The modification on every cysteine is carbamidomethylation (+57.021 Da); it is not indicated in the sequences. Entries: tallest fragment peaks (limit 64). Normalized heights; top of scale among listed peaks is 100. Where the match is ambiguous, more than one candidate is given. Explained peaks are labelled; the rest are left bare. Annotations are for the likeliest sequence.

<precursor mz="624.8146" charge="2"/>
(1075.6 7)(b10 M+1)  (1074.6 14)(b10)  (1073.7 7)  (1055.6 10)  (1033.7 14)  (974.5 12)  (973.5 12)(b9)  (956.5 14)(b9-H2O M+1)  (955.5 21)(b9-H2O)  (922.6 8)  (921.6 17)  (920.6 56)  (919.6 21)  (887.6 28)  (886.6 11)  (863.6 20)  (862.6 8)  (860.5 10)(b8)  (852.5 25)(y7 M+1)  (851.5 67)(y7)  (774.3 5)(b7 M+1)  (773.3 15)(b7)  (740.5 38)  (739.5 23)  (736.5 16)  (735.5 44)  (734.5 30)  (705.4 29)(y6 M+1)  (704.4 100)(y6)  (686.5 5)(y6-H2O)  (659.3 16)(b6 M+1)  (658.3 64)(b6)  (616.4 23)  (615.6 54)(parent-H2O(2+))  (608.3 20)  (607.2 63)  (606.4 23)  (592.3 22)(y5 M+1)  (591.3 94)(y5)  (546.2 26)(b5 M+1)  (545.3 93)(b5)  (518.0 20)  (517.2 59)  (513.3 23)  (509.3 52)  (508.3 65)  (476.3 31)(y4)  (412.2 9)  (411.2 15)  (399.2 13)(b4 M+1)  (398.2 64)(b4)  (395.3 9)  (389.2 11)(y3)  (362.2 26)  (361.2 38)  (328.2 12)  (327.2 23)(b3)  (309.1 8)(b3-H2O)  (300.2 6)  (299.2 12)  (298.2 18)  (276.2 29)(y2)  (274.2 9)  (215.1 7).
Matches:
#1 (pyro)-QTNAFLDSLTR (99%)
Chemical formula: C54H85N15O19 | Error: +0.0 ppm | Intensity explained: 50% | Backbone bonds with an ion: 8 of 10 | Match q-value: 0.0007 | Neutral mass: 1247.615 Da | Residues whose order the peaks leave open: Q1-N3

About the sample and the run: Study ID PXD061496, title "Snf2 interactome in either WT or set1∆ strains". This one is from Saccharomyces cerevisiae. Proteolysis: trypsin. Data acquired on Orbitrap Fusion. Expect fragment mass errors of up to 0.5 m/z.